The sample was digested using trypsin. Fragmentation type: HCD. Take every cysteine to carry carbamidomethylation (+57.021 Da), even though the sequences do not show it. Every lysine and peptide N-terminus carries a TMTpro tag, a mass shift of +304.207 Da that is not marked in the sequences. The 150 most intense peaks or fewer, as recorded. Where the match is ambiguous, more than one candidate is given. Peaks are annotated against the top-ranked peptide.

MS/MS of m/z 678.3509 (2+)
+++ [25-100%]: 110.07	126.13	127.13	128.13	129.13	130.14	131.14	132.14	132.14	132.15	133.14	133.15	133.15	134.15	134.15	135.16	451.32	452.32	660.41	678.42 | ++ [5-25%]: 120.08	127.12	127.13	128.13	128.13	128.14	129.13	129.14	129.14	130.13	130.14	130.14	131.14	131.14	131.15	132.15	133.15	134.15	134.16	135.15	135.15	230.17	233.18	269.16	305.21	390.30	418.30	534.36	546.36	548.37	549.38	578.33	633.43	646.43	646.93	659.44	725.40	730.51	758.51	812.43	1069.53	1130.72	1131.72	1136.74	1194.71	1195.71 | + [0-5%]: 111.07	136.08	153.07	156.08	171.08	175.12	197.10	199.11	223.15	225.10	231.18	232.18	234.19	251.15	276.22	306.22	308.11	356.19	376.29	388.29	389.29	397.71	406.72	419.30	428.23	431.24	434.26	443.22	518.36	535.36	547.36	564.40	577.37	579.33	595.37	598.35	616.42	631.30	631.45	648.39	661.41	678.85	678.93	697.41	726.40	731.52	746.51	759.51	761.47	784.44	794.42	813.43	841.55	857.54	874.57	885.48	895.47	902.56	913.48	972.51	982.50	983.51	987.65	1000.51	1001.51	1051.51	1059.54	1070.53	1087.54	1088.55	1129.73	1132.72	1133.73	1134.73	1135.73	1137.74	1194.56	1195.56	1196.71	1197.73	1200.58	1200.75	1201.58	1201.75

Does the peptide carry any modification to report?
No.

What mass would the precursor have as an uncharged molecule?
1354.687 Da = 2 × (m/z − 1.00728).

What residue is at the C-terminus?
Residue: leucine or isoleucine (L/I).

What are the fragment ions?
y2 +HL: 269.16
y3 +S: 356.19
y4 +S: 443.22
y6 +ST: 631.30
b1 +L: 418.30
b2 +C: 578.33
b3 +F: 725.40
b4 +S: 812.43
b5 +T: 913.48
b6 +S: 1000.51
b7 +S: 1087.54
y2-H2O: 251.15
b4-H2O: 794.42
b5-H2O: 895.47
b6-H2O: 982.50
b7-H2O: 1069.53
a1: 390.30
a3: 697.41
a4: 784.44
a5: 885.48
a6: 972.51
a7: 1059.54
imm. H: 110.07
imm. F: 120.08
tag ion: 305.21
reporter: 126.13
reporter: 127.12
reporter: 127.13
reporter: 127.13
reporter: 128.13
reporter: 128.13
reporter: 128.13
reporter: 128.14
reporter: 129.13
reporter: 129.13
reporter: 129.14
reporter: 129.14
reporter: 130.13
reporter: 130.14
reporter: 130.14
reporter: 130.14
reporter: 131.14
reporter: 131.14
reporter: 131.14
reporter: 131.15
reporter: 132.14
reporter: 132.14
reporter: 132.15
reporter: 132.15
reporter: 133.14
reporter: 133.15
reporter: 133.15
reporter: 133.15
reporter: 134.15
reporter: 134.15
reporter: 134.15
reporter: 134.16
reporter: 135.15
reporter: 135.15
reporter: 135.16
imm. H iso1: 111.07
tag ion iso1: 306.22
b1 iso1: 419.30
b2 iso1: 579.33
b3 iso1: 726.40
b4 iso1: 813.43
b6-H2O iso1: 983.51
b6 iso1: 1001.51
b7-H2O iso1: 1070.53
b7 iso1: 1088.55

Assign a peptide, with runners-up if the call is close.
LCFSTSSHL (99%)